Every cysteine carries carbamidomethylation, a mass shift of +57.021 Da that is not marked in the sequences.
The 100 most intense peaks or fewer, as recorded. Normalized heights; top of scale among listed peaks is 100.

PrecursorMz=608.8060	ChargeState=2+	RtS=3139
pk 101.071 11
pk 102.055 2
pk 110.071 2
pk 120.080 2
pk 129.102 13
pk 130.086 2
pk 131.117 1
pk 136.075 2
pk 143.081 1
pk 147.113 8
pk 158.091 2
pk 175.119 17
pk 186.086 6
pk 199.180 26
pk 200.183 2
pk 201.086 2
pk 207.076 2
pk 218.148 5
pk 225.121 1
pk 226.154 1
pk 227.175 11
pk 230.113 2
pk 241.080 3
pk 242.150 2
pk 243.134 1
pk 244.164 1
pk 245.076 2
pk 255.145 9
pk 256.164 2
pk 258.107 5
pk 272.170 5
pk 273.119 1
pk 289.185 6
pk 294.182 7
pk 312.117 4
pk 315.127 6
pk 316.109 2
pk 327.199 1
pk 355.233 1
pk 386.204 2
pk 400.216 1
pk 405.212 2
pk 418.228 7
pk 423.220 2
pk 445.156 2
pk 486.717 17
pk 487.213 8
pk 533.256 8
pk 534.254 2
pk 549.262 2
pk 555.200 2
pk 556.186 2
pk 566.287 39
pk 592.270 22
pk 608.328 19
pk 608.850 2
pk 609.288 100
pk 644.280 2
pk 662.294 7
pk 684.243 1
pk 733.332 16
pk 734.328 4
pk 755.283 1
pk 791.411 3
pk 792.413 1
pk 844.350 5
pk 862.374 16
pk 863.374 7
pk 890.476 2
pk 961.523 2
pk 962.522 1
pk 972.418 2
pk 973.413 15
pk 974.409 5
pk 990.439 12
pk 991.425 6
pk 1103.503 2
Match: LLQEAEDEAAK
P(correct): 0.99
Alternatives: none close
Modifications: none; Formula: C51H85N13O21; Monoisotopic mass: 1215.5983 Da; Error: -0.7 ppm; Explained intensity: 44%; Bonds covered: 10 of 10; Protein: protein-disulfide reductase (SHCRBa_028_K12_F_320, A0A059PZT6); Position in protein: 319-329; Neutral mass: 1215.597 Da
Matched peaks: 101.071 [imm. Q], 102.055 [imm. E], 129.102 [y1-H2O], 130.086 [y1-NH3], 143.081 [int. AA], 147.113 [y1], 199.180 [a2], 200.183 [a2 iso1], 201.086 [int. EA], 218.148 [y2], 227.175 [b2], 230.113 [int. QE-CO], 242.150 [int. LQ], 245.076 [int. ED], 258.107 [int. QE], 289.185 [y3], 355.233 [b3], 400.216 [y4-H2O], 418.228 [y4], 445.156 [int. EAED], 486.717 [y9-H2O++], 533.256 [y5], 644.280 [y6-H2O], 662.294 [y6], 733.332 [y7], 734.328 [y7 iso1], 844.350 [y8-H2O], 862.374 [y8], 863.374 [y8 iso1], 972.418 [y9-H2O], 973.413 [y9-NH3], 974.409 [y9-NH3 iso1], 990.439 [y9], 1103.503 [y10]

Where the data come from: The proteins underwent trypsin digestion. Acquired on Q Exactive.